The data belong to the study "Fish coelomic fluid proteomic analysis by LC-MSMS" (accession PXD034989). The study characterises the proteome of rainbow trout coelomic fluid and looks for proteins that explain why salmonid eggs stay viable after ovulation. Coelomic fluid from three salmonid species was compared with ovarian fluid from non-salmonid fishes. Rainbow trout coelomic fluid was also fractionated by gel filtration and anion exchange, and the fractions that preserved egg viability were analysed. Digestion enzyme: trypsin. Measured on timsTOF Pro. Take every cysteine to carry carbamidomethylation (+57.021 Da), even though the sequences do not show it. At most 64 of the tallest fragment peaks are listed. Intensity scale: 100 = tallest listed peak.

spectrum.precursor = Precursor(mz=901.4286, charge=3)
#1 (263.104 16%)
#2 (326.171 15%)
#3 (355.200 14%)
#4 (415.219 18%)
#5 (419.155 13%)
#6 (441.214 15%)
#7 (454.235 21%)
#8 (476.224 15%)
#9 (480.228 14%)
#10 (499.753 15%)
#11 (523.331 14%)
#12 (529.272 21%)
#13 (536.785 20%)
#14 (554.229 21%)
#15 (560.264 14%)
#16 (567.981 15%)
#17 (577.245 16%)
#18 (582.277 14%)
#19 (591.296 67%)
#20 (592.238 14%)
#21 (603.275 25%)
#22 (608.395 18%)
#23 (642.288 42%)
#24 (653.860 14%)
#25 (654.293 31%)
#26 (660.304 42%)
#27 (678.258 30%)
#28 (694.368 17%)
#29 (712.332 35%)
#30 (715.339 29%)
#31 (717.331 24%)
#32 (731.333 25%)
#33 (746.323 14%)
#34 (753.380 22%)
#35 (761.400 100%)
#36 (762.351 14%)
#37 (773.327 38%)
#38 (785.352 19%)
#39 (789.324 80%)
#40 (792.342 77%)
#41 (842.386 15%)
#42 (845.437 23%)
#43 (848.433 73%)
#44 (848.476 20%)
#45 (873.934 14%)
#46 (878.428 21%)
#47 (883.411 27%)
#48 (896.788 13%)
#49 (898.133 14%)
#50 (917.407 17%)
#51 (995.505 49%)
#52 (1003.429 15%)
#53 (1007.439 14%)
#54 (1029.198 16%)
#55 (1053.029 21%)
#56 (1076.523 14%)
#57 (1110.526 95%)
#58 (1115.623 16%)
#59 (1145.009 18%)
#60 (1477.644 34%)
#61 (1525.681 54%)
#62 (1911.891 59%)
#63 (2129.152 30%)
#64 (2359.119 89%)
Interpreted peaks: {"591.296": "y5+", "761.400": "y7+", "848.433": "y8+", "995.505": "y9+", "1110.526": "y10+", "1911.891": "y18+", "415.219": "b4+", "603.275": "b6+", "660.304": "b7+", "1003.429": "b10+", "582.277": "y11-H2O++", "785.352": "y15-NH3++", "454.235": "b5-H2O+", "642.288": "b7-H2O+", "773.327": "b8-H2O+", "326.171": "int(PDI)"}
Match: DVLSGMGMPDIFSNGADFSGISEDLK, 0.90
PTMs: none | Formula: C116H180N28O42S2 | Error: +14.4 ppm | Intensity explained: 38% | Bonds covered: 10 of 25 | Stretches of unproven order: D1-S4, G5-M6, P9-D10, I11-A16, G20-I21, S22-K26